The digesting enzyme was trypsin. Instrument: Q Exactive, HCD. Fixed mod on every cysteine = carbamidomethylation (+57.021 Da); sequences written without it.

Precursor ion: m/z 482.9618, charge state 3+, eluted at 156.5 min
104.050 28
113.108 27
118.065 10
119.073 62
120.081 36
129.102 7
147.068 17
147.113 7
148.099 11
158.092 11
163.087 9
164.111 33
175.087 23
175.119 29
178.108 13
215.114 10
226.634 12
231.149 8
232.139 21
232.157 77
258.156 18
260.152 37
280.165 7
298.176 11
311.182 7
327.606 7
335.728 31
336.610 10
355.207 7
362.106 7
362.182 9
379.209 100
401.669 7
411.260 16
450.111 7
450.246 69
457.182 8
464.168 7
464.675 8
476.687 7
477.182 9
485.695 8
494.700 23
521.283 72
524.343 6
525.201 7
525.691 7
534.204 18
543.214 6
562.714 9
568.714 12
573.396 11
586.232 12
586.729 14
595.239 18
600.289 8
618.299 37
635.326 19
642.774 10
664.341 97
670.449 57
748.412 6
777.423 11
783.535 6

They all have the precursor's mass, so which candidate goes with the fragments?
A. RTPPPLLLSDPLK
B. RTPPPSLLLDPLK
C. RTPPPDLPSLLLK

Option C: RTPPPDLPSLLLK.

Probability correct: 0.99
Assignments: 664.34 -> b6 | 670.45 -> y6 | 335.73 -> y6(2+) | 258.16 -> b2 | 411.26 -> int. LPSL | 178.11 -> b3(2+) | 226.63 -> b4(2+) | 777.42 -> b7 | 573.40 -> y5 | 298.18 -> int. LPS | 355.21 -> b3 | 280.17 -> int. LPS-H2O | 129.10 -> y1-H2O | 147.11 -> y1 | 524.34 -> int. PSLLL | 783.54 -> y7